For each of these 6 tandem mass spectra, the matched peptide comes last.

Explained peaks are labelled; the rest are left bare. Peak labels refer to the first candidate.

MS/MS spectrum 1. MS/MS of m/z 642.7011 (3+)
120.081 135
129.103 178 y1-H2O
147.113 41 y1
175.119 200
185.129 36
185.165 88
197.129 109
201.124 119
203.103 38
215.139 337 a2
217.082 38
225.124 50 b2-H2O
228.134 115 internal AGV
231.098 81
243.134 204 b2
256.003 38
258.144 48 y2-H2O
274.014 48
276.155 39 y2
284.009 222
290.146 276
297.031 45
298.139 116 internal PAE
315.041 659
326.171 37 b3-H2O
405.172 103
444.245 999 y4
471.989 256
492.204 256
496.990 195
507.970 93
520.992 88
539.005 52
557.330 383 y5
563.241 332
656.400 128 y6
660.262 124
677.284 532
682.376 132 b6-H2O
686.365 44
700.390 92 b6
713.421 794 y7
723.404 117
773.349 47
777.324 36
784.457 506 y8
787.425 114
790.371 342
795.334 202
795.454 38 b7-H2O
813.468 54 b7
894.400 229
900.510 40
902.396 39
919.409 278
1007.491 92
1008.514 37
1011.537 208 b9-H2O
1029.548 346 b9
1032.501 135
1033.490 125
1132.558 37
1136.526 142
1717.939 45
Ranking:
* EITEKVITDIAGVIPAEK | 0.99
Likely interfering peptide: DKEFGSMVLELNASDDR, 3+, precursor 642.64. Ions: y1 (175.119) | y2 (290.146) | y3 (405.172) | y4 (492.204) | y5 (563.241) | y6 (677.284) | y7 (790.371) | b7 (795.334) | b8 (894.400) | y8 (919.409) | b9 (1007.491) | y9 (1032.501) | b10 (1136.526)

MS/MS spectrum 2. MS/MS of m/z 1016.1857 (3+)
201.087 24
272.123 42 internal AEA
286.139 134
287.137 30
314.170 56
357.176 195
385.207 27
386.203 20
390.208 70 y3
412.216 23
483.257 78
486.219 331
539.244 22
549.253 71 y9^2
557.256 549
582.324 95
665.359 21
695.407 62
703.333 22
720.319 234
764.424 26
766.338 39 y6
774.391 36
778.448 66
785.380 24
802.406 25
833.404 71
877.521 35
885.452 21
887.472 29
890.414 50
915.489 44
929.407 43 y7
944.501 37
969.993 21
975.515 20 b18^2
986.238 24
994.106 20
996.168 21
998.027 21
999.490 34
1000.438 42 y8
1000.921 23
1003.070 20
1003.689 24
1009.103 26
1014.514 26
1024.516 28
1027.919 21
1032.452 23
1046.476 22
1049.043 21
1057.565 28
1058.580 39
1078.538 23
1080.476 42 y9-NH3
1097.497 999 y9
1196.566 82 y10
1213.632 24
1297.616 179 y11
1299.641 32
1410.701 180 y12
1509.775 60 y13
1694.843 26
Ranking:
* [Acetyl]-ETAEAYLGQPVKHAVITVPAYFNDSQR | 0.90

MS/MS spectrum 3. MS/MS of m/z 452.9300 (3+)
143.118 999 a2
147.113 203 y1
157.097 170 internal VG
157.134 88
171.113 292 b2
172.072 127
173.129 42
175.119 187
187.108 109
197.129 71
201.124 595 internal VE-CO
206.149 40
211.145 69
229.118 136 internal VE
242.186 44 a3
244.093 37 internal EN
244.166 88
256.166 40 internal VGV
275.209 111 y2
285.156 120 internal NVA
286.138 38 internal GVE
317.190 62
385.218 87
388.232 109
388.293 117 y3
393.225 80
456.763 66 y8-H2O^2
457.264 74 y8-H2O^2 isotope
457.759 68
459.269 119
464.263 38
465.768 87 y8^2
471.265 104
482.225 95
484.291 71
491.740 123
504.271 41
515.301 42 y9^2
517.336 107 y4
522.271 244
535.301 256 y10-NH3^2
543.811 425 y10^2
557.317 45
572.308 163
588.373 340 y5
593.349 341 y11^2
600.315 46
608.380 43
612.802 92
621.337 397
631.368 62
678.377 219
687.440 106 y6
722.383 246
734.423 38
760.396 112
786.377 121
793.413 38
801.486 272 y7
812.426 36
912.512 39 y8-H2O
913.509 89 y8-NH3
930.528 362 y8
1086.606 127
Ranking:
* GIVGVENVAELKK at M+1 | 0.90

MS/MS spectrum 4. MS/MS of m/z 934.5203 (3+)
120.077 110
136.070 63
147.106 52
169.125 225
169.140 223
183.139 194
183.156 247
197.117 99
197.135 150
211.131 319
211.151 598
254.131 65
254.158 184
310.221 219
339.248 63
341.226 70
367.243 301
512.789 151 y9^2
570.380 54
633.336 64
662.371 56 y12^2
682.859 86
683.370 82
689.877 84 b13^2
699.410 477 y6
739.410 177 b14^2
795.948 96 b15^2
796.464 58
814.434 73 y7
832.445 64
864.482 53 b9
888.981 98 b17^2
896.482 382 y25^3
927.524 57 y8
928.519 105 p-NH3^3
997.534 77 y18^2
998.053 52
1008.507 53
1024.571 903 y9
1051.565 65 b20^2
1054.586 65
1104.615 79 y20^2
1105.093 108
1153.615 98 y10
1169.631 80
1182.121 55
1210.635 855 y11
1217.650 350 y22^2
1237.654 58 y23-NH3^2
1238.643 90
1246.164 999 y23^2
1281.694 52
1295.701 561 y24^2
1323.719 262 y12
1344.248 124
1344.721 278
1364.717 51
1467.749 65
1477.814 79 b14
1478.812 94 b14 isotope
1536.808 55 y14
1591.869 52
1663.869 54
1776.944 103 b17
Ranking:
* IPVGPETLGRIMNVIGEPIDERGPIK at M+1 | 0.90

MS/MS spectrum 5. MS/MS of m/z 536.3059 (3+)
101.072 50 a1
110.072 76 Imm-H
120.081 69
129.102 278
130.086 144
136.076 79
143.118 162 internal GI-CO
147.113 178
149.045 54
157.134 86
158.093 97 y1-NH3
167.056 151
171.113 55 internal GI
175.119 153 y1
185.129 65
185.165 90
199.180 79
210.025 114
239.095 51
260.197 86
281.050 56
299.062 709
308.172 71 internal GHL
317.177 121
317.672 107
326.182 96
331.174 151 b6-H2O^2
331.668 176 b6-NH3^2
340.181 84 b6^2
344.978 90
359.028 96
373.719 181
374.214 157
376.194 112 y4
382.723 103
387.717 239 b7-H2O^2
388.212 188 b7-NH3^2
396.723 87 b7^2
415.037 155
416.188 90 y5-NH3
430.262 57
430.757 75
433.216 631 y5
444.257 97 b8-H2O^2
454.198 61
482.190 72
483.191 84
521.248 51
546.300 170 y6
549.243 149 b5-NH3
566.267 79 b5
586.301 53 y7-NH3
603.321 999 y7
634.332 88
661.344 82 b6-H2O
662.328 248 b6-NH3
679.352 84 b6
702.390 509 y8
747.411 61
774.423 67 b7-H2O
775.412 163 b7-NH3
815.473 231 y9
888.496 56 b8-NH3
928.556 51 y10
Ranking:
* QDKGHLLLVGIGGSGR | 0.99

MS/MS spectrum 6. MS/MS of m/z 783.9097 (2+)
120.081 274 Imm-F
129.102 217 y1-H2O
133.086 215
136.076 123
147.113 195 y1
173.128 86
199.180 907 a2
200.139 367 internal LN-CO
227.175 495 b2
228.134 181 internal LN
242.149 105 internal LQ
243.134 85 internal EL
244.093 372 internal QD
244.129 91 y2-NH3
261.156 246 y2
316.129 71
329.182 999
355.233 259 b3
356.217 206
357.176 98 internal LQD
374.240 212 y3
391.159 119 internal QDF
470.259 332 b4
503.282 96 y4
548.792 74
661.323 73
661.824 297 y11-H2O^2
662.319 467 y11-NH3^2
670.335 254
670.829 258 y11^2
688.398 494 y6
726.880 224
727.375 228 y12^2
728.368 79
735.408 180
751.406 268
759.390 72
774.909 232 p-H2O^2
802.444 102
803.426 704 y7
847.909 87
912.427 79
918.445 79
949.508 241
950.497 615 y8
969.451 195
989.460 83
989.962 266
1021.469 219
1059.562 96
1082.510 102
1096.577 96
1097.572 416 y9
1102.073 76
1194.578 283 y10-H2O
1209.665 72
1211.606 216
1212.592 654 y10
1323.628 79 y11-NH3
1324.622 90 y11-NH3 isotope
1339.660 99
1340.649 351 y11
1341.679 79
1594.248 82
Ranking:
* LLQDFFN[Deamidated]GKELNK | 0.99

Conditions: Species: Homo sapiens. The digest was prepared with trypsin. The method of fragmentation was HCD.